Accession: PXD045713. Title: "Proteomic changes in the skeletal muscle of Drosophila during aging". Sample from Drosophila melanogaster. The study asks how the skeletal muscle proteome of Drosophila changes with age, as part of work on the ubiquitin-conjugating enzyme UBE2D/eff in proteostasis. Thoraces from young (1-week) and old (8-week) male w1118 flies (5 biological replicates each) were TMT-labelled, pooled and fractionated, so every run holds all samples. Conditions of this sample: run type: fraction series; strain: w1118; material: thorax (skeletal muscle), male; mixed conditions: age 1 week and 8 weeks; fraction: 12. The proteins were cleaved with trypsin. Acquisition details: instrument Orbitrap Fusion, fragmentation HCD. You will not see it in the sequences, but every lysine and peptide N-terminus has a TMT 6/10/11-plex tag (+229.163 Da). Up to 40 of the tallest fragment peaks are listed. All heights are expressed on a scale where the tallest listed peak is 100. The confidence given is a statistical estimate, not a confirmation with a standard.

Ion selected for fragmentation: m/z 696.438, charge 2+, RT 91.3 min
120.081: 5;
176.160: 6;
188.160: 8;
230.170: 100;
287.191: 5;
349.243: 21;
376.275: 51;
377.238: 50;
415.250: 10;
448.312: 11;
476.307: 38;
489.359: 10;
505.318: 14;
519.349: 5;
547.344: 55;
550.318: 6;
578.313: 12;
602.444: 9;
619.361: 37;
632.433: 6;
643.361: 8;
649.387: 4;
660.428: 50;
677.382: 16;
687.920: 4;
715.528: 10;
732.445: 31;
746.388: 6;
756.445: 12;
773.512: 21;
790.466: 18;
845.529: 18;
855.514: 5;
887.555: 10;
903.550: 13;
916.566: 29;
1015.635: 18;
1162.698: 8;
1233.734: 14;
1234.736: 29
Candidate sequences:
1) FVALINEK 99%
Formula: C60[13C]8H112N12[15N]2O16; Bond coverage: 7 of 7; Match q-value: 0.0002; Measured neutral mass: 1390.861 Da
Fragment assignments:
120.081: 5 "imm. F";
176.160: 6 "n/a";
188.160: 8 "n/a";
230.170: 100 "whole tag";
287.191: 5 "n/a";
349.243: 21 "a1";
376.275: 51 "y1";
377.238: 50 "b1";
415.250: 10 "n/a";
448.312: 11 "a2";
476.307: 38 "b2";
489.359: 10 "n/a";
505.318: 14 "y2";
519.349: 5 "a3";
547.344: 55 "b3";
550.318: 6 "n/a";
578.313: 12 "n/a";
602.444: 9 "n/a";
619.361: 37 "y3";
632.433: 6 "a4";
643.361: 8 "n/a";
649.387: 4 "n/a";
660.428: 50 "b4";
677.382: 16 "n/a";
687.920: 4 "parent-NH3 2+";
715.528: 10 "n/a";
732.445: 31 "y4";
746.388: 6 "n/a";
756.445: 12 "n/a";
773.512: 21 "b5";
790.466: 18 "n/a";
845.529: 18 "y5";
855.514: 5 "n/a";
887.555: 10 "b6";
903.550: 13 "n/a";
916.566: 29 "y6";
1015.635: 18 "y7";
1162.698: 8 "n/a";
1233.734: 14 "n/a";
1234.736: 29 "n/a"
Further peaks fit a co-eluting peptide: GQYVLLIK/2 at m/z 696.45, with 415.25 (b2) | 489.36 (y2) | 578.31 (b3) | 602.44 (y3) | 677.38 (b4) | 715.53 (y4) | 790.47 (b5) | 903.55 (b6)